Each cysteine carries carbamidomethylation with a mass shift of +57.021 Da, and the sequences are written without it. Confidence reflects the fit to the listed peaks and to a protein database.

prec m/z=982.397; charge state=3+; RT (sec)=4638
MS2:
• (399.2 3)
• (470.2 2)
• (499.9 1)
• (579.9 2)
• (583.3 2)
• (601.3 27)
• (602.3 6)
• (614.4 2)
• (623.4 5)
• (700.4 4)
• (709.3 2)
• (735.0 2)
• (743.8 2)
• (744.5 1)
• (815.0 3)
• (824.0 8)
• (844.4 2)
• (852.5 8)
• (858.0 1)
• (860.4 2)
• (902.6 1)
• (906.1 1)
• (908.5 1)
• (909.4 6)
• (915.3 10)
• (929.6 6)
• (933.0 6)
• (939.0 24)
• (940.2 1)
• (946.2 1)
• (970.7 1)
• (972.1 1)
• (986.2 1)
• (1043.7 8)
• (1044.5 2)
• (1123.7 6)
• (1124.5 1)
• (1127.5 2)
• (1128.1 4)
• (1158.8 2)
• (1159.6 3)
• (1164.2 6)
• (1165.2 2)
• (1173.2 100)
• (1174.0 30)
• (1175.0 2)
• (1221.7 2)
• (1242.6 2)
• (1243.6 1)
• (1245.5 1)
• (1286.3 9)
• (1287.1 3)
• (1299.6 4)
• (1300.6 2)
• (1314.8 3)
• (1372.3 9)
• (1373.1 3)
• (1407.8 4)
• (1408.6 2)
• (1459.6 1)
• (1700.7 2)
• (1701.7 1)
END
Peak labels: 579.9 = b9^2+; 601.3 = y6; 602.3 = y6 isotope; 623.4 = b10^2+; 700.4 = y7; 743.8 = b13^2+; 824.0 = b14^2+; 852.5 = b15^2+; 915.3 = b25^3+; 929.6 = b17^2+; 939.0 = b26^3+; 1043.7 = b19^2+; 1123.7 = b20^2+; 1127.5 = y11-H2O; 1173.2 = b21^2+; 1242.6 = y12; 1243.6 = y12 isotope; 1286.3 = b23^2+; 1299.6 = y13; 1300.6 = y13 isotope; 1314.8 = b24^2+; 1372.3 = b25^2+; 1407.8 = b26^2+; 1459.6 = y14
Likeliest peptide: RGDGWHCECSPGSCGPGLDCVPEGDAL
Confidence: confident, 99%
PTMs: only the fixed ones; Calculated mass: 2944.1633 Da; Explained intensity: 70%; Protein: Uromodulin (UMOD, P07911); Protein's organism: Homo sapiens; Measured neutral mass: 2944.169 Da; Stretches of unproven order: R1-C9, P11-S13, P16-G17, L18-D19, P22-E23

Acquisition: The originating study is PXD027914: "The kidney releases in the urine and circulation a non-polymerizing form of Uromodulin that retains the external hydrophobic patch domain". The analysed material came from Homo sapiens. Sample conditions: method: Orbitrap Fusion Lumos, chymotrypsin digest, CID. Protease used: chymotrypsin. Fragmentation technique: CID. Fragment m/z values are accurate only to about 0.5.